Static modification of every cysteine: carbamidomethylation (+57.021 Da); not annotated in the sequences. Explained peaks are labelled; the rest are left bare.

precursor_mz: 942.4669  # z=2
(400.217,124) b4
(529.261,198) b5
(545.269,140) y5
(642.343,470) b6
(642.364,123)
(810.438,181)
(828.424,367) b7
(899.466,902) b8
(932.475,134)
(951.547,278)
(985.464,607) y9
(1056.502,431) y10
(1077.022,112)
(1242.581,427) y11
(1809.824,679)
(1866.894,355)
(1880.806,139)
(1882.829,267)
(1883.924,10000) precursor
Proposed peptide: DGKVEIWAPTQNPESGR 90%
Monoisotopic mass: 1882.9173 Da
Intensity explained: 86%
Cleavages seen: 6 of 16
Protein: Membrane-bound aldehyde dehydrogenase, large subunit (CCNA_02352, A0A0H3CA84)
Precursor neutral mass: 1882.919 Da
Order taken from the database: D1-V4, P9-N12, P13-R17

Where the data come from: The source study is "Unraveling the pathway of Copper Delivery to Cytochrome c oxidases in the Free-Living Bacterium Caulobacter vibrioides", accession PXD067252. The sample comes from Caulobacter vibrioides NA1000. Recorded for this sample: strain: NA1000; material: whole cells. The peptides come from proteins digested with trypsin. Source instrument: timsTOF Pro.